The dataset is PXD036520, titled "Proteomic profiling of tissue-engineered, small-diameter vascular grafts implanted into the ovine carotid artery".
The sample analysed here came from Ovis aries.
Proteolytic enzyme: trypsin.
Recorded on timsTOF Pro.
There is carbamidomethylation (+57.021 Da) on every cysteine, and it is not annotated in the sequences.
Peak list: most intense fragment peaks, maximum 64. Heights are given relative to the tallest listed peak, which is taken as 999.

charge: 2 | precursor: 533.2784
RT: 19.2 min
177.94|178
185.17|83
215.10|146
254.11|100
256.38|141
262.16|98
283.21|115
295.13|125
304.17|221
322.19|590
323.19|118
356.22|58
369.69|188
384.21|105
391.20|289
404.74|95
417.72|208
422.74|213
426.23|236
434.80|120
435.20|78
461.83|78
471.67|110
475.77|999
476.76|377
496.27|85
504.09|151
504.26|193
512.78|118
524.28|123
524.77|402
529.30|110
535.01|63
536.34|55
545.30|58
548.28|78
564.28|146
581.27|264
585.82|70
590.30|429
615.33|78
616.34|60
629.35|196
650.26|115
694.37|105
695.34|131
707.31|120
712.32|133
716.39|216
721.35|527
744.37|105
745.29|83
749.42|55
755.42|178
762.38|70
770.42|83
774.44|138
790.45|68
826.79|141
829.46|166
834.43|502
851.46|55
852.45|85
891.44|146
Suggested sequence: DVIMREFR
Reliability: firm, 99%
Other possibilities: none close
Modifications: none
Formula: C46H76N14O13S
Theoretical neutral mass: 1064.5437 Da
Precursor mass error: -1.4 ppm
Intensity explained: 45%
Bond coverage: 7 of 7
Residues the ladder does not order: none
Peaks accounted for:
177.94|178 [n/a]
185.17|83 [n/a]
215.10|146 [b2]
254.11|100 [n/a]
256.38|141 [n/a]
262.16|98 [n/a]
283.21|115 [n/a]
295.13|125 [n/a]
304.17|221 [y4^2]
322.19|590 [y2]
323.19|118 [n/a]
356.22|58 [n/a]
369.69|188 [y5^2]
384.21|105 [n/a]
391.20|289 [n/a]
404.74|95 [n/a]
417.72|208 [y6-NH3^2]
422.74|213 [n/a]
426.23|236 [y6^2]
434.80|120 [n/a]
435.20|78 [n/a]
461.83|78 [n/a]
471.67|110 [n/a]
475.77|999 [y7^2]
476.76|377 [n/a]
496.27|85 [n/a]
504.09|151 [n/a]
504.26|193 [n/a]
512.78|118 [n/a]
524.28|123 [p-H2O^2]
524.77|402 [p-NH3^2]
529.30|110 [n/a]
535.01|63 [n/a]
536.34|55 [n/a]
545.30|58 [n/a]
548.28|78 [n/a]
564.28|146 [n/a]
581.27|264 [n/a]
585.82|70 [n/a]
590.30|429 [y4-NH3]
615.33|78 [b5]
616.34|60 [n/a]
629.35|196 [n/a]
650.26|115 [n/a]
694.37|105 [n/a]
695.34|131 [n/a]
707.31|120 [n/a]
712.32|133 [n/a]
716.39|216 [n/a]
721.35|527 [y5-NH3]
744.37|105 [b6]
745.29|83 [n/a]
749.42|55 [n/a]
755.42|178 [n/a]
762.38|70 [n/a]
770.42|83 [n/a]
774.44|138 [n/a]
790.45|68 [n/a]
826.79|141 [n/a]
829.46|166 [n/a]
834.43|502 [y6-NH3]
851.46|55 [y6]
852.45|85 [n/a]
891.44|146 [b7]